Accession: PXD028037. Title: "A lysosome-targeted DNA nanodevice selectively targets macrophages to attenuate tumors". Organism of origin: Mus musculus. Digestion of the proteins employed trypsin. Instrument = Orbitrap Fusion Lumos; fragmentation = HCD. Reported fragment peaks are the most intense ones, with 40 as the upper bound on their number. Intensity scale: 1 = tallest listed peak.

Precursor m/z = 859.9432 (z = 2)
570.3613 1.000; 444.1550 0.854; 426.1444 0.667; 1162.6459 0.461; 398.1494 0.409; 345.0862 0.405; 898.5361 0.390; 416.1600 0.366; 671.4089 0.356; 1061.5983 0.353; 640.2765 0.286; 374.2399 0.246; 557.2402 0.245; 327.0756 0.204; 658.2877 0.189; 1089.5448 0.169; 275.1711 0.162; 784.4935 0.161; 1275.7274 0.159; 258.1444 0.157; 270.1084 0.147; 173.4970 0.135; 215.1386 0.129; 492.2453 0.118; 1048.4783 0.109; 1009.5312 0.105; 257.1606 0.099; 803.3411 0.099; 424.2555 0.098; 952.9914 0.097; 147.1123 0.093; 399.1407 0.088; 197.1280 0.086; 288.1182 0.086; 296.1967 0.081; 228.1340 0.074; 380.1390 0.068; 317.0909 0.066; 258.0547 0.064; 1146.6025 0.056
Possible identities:
* C(+39.99)NSVLTYNLTPVVQK | 0.75
* other | 0.25
Fragment annotation:
| m/z | ion |
|---|---|
| 147.1123 | y1 |
| 197.1280 | internal-PV |
| 215.1386 | internal-LT |
| 228.1340 | internal-NL |
| 257.1606 | y2-H2O |
| 258.0547 | b2 |
| 258.1444 | y2-NH3 |
| 275.1711 | y2 |
| 296.1967 | internal-PVV |
| 317.0909 | a3 |
| 327.0756 | b3-H2O |
| 345.0862 | b3 |
| 374.2399 | y3 |
| 416.1600 | a4 |
| 424.2555 | internal-PVVQ |
| 426.1444 | b4-H2O |
| 444.1550 | b4 |
| 492.2453 | internal-LTYN |
| 557.2402 | b5 |
| 570.3613 | y5 |
| 640.2765 | b6-H2O |
| 658.2877 | b6 |
| 671.4089 | y6 |
| 784.4935 | y7 |
| 803.3411 | b7-H2O |
| 898.5361 | y8 |
| 1048.4783 | b9 |
| 1061.5983 | y9 |
| 1162.6459 | y10 |
| 1275.7274 | y11 |